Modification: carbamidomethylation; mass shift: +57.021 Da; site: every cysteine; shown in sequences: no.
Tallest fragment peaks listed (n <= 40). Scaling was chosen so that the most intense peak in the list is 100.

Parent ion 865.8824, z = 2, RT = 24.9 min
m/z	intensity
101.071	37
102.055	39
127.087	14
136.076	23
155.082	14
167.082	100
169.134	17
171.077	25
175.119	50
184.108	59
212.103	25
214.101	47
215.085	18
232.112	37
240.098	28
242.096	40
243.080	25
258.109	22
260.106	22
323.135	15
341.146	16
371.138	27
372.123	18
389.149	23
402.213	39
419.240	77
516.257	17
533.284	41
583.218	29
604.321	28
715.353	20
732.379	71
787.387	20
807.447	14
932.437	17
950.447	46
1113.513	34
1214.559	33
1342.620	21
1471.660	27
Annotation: y1 +R at 175.12; y3 +PF at 419.24; y4 +N at 533.28; y5 +A at 604.32; y6 +Q at 732.38; y7 +W(diox) at 950.45; y8 +Y at 1113.51; y9 +T at 1214.56; y10 +Q at 1342.62; y11 +E at 1471.66; b2 +QM at 260.11; b3 +E at 389.15; y3-NH3 at 402.21; y4-NH3 at 516.26; y6-NH3 at 715.35; b2-H2O at 242.10; b2-NH3 at 243.08; b3-H2O at 371.14; b3-NH3 at 372.12; a1 at 101.07; a2 at 232.11; int(NP-CO) at 184.11; int(NP) at 212.10; int(EQ-H2O) at 240.10; int(EQ) at 258.11; E immonium at 102.06; Y immonium at 136.08
Likeliest peptide: QMEQTYW(diox)QANPFR (confidence 0.90)
Modifications: dioxidation on W7 | Calculated mass: 1729.7519 Da | Protein match: Cartilage oligomeric matrix protein (COMP, F6U3D3) | Measured neutral mass: 1729.750 Da

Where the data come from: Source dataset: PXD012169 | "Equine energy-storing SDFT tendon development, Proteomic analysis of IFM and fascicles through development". The analysed material came from Equus caballus. Recorded for this sample: material: superficial digital flexor tendon fascicles; time: 1-2 years. Proteolytic enzyme: trypsin. Which instrument? Q Exactive.